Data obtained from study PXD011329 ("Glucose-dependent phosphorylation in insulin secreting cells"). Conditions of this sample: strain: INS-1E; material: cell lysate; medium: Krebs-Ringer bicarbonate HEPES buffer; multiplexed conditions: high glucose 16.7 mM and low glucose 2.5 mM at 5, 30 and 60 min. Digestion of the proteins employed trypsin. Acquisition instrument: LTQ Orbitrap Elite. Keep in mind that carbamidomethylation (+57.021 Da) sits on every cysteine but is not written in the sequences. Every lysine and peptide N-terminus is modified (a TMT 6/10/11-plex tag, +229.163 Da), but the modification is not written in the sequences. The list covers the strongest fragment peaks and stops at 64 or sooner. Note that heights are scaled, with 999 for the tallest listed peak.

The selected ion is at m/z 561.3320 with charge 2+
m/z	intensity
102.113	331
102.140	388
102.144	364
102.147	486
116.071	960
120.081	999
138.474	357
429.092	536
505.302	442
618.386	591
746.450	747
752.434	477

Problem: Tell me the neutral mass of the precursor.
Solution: 1120.649 Da, the result of (m/z minus 1.00728) times 2.

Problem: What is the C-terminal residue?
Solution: Proline [P].

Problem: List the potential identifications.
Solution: FQLQLFP
Match probability: 95%

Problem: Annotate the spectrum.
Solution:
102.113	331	none
102.140	388	none
102.144	364	none
102.147	486	none
116.071	960	y1+
120.081	999	imm F
138.474	357	none
429.092	536	none
505.302	442	b2+
618.386	591	b3+
746.450	747	b4+
752.434	477	none

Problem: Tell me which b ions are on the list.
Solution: b2, b3 and b4.

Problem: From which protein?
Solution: TBC1 domain family member 20 (Tbc1d20, F7EVY6), residues 396 to 402; it is shared, with other genes numbering 1.

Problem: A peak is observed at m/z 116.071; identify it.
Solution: m/z 116.071 is labelled y1+, which refers to the last residue (P), charge 1+.

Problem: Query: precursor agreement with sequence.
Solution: The calculated m/z equals 561.3315; accordingly, the error equals +1.0 ppm.